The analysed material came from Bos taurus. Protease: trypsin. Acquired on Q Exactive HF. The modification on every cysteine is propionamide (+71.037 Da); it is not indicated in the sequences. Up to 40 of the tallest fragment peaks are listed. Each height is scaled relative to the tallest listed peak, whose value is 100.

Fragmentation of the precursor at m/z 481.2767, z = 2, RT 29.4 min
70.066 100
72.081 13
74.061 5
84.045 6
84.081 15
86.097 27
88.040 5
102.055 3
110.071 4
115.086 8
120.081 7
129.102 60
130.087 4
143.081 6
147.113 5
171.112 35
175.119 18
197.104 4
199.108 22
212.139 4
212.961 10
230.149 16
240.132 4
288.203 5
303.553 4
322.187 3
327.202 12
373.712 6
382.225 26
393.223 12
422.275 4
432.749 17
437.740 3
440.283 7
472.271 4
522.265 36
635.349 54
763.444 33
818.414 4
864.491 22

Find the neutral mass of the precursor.
It comes to 960.539 Da, via (m/z − 1.00728) × 2.

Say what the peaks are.
y1 +R at 175.12, y2 +F at 322.19, y3 +A at 393.22, y4 +E at 522.27, y5 +I at 635.35, y6 +K at 763.44, y6++ at 382.23, y7 +T at 864.49, y7++ at 432.75, b2 +PT at 199.11, b3 +K at 327.20, b4 +I at 440.28, y6-NH3++ at 373.71, b4-H2O at 422.28, a2 at 171.11, p-H2O++ at 472.27, int TK-H2O at 212.14, int TK at 230.15, imm P at 70.07, imm T at 74.06, imm E-H2O at 84.05, imm K-NH3 at 84.08, imm L/I at 86.10, imm E at 102.06, imm F at 120.08

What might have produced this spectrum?
* PTKIEAFR (high, 99%)

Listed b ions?
b2, b3 and b4.